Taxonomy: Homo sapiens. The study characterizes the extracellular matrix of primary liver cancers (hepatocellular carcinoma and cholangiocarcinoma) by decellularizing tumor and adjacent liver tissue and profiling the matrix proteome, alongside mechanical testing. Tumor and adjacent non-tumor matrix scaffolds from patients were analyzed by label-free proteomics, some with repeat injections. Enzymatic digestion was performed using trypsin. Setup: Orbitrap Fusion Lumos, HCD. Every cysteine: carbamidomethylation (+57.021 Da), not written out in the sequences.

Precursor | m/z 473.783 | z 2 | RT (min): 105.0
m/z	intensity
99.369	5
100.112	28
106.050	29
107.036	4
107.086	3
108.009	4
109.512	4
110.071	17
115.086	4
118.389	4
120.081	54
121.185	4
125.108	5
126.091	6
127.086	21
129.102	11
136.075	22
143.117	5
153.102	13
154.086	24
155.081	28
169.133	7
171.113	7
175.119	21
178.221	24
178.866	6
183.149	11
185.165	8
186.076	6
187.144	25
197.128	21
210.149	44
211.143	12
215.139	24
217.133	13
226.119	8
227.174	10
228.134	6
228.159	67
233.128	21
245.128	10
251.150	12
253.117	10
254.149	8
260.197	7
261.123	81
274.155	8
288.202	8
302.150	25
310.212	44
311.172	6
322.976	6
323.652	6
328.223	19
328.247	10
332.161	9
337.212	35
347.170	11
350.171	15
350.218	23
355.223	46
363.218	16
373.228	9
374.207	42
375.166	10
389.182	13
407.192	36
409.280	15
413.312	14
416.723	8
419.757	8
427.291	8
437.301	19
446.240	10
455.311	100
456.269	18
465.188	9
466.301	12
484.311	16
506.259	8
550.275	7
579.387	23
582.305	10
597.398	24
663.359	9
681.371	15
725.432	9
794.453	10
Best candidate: LTIIVGPFS [99%]
Mods: none | Elemental formula: C46H75N9O12 | Theoretical neutral mass: 945.5535 Da | Share of listed intensity explained: 26% | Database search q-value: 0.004 | Termini: one end was not made by the enzyme | Residues the ladder does not order: L1-T2
Interpreted peaks:
y1+: 106.050
y2+: 253.117
y3+: 350.171
y4+: 407.192
y5+: 506.259
b2+: 215.139
b3+: 328.223
b6+: 597.398
y3-H2O+: 332.161
y4-H2O+: 389.182
b2-H2O+: 197.128
b3-H2O+: 310.212
b6-H2O+: 579.387
a2+: 187.144
VGP internal: 254.149
GPF internal: 302.150
TIIV internal: 427.291
F immonium: 120.081